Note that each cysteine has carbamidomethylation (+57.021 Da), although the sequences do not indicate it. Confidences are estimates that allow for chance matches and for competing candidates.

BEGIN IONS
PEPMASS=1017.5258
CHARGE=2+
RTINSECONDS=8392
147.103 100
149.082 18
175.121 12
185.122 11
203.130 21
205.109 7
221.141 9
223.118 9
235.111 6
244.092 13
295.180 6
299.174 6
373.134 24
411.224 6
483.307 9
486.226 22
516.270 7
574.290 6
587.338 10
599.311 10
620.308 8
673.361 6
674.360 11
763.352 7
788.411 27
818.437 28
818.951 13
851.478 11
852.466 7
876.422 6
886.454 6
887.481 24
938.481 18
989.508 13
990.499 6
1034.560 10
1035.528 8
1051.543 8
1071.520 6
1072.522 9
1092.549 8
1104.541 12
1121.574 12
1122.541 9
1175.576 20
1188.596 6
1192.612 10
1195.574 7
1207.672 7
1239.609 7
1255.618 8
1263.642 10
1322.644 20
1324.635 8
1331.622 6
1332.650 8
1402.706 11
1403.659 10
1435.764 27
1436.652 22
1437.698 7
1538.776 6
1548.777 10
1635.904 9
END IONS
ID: DQELILFADLLCQYHR
How sure: 99%
Modifications: only the fixed ones | Chemical formula: C91H140N24O27S | Monoisotopic mass: 2033.0040 Da | Share of listed intensity explained: 19% | Cleavages seen: 10 of 15 | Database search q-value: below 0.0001 | Protein match: Mediator of DNA damage checkpoint protein 1 (MDC1, Q14676) | Protein positions: 117-132 | Protein's organism: Homo sapiens | Measured neutral mass: 2033.037 Da
Fragment matches:
| m/z | ion |
|---|---|
| 175.121 | y(1) |
| 244.092 | b(2) |
| 373.134 | b(3) |
| 486.226 | b(4) |
| 599.311 | b(5) |
| 876.422 | y(6) |
| 989.508 | y(7) |
| 1104.541 | y(8) |
| 1175.576 | y(9) |
| 1322.644 | y(10) |

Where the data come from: Organism(s): Homo sapiens. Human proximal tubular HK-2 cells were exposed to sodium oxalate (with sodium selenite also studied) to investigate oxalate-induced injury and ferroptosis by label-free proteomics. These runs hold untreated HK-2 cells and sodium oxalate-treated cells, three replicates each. Digestion: trypsin. Data were collected with HCD fragmentation on Q Exactive.